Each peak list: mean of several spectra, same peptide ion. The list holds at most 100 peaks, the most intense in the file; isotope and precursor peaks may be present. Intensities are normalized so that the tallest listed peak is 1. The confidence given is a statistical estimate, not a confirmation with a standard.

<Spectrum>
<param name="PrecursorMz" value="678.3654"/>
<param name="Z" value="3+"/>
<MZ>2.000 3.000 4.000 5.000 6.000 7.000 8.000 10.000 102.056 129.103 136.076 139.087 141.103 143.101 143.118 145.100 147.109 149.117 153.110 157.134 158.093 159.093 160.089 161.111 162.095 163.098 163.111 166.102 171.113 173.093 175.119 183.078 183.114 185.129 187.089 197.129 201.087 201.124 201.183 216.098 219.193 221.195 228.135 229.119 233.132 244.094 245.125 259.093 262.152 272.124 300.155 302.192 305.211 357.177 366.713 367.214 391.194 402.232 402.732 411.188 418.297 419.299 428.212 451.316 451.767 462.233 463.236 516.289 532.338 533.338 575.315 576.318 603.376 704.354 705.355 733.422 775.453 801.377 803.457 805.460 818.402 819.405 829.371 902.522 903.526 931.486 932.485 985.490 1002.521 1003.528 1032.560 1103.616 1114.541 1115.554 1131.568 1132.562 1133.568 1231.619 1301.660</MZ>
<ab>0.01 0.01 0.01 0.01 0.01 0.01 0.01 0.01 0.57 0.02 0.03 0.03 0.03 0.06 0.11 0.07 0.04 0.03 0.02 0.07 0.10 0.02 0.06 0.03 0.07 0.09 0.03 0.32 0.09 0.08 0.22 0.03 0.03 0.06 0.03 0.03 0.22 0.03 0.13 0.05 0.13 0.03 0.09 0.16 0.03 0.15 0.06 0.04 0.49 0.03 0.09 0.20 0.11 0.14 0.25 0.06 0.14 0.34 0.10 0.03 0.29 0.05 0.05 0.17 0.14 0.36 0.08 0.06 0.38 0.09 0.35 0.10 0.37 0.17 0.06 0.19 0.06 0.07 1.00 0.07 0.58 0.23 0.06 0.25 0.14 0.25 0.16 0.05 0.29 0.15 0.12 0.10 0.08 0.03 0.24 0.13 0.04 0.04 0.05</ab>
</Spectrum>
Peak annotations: b5 (803.457); y7 (818.402); imm E (102.056); y2 (262.152); b2 (532.338); b3 (603.376); y4 (462.233); y5 (575.315); y9 (1002.521); b1 (418.297); y8 (931.486); b6 (902.522); y10 (1131.568); y7 isotope (819.405); int AE (201.087); y1 (175.119); y6 (704.354); int VE (229.119); y8 isotope (932.485); int NE (244.094); y9 isotope (1003.528); int LNE (357.177); b6 isotope (903.526); y3 (391.194); y10 isotope (1132.562); int AV-CO (143.118); whole tag (305.211); y5 isotope (576.318); y1-NH3 (158.093); int LN (228.135); b2 isotope (533.338); int AV (171.113); int EAV (300.155); int AE-CO (173.093); y10-NH3 (1114.541); y4 isotope (463.236); y7-NH3 (801.377); int AL-CO (157.134); y2-NH3 (245.125); a5 (775.453); y6 isotope (705.355); int AL (185.129); int EALN (428.212); y12 (1301.660); int NE-CO (216.098); b1 isotope (419.299); y9-NH3 (985.490); y10 2nd isotope (1133.568); int AE-H2O (183.078); int VE-CO (201.124); int AEA (272.124); y10-NH3 isotope (1115.554)
Top candidate: (itraq8)-LNAEAVEALNELAESR 99%
Modified residues: an iTRAQ 8-plex tag on the N-terminus
Monoisotopic mass: 2032.0744 Da
Protein match: Uncharacterized protein YbfE (ybfE, P0AAU7)
Position in protein: 57-72
Residues whose order the peaks leave open: none

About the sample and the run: The sample is from Escherichia coli. Fragmented by HCD.